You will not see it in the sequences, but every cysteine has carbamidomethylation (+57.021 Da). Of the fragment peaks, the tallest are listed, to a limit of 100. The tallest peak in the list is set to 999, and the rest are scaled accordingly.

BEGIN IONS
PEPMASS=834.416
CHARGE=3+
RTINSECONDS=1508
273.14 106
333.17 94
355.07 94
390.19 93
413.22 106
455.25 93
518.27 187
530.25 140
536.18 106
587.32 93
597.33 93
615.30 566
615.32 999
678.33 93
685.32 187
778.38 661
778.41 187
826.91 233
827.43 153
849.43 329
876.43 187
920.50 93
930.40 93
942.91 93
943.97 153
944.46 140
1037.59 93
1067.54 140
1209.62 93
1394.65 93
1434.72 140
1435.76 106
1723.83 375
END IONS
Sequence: GLTTASFVQADITEFAAYPAGSAGR, probability 60% or none of these, probability 40%
Labelled peaks: y7 615.32 | y8 778.38 | y9 849.43 | y6 518.27 | y11 1067.54 | b14 1434.72

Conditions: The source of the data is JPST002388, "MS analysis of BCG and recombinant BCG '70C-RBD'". Conditions of this sample: organism: Mycobacterium bovis BCG; medium: Sauton medium; extract: SDS-PAGE gel band, in-gel trypsin digest. The enzyme used for digestion was trypsin. The measurements were made on TripleTOF 5600.